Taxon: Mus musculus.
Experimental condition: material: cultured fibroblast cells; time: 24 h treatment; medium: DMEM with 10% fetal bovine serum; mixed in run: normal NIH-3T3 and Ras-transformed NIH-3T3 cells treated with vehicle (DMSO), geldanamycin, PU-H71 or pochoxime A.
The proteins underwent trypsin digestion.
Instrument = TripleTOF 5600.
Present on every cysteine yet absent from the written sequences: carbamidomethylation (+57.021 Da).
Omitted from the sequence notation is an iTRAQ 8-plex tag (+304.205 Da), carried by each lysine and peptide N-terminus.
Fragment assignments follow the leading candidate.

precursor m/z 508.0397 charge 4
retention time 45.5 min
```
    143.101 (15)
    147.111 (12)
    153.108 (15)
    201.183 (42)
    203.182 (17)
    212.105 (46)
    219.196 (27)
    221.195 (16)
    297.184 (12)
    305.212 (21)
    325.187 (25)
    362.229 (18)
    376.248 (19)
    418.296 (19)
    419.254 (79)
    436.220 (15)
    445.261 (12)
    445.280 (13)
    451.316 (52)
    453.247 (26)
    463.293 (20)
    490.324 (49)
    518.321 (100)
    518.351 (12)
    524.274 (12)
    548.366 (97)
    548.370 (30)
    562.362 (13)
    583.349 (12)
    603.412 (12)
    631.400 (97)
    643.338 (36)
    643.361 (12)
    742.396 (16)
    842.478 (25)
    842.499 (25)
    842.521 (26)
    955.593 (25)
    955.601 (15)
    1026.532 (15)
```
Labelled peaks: y5 = 643.338; whole tag = 305.212; b1 = 376.248; y6 = 742.396; y8 = 1026.532; b2-H2O = 445.280
Ranking:
1) ASVITQVFHVPLEER, 0.50
2) ASVLFIEGNMNPK picked at isotope +1, 0.20
3) none of these, 0.30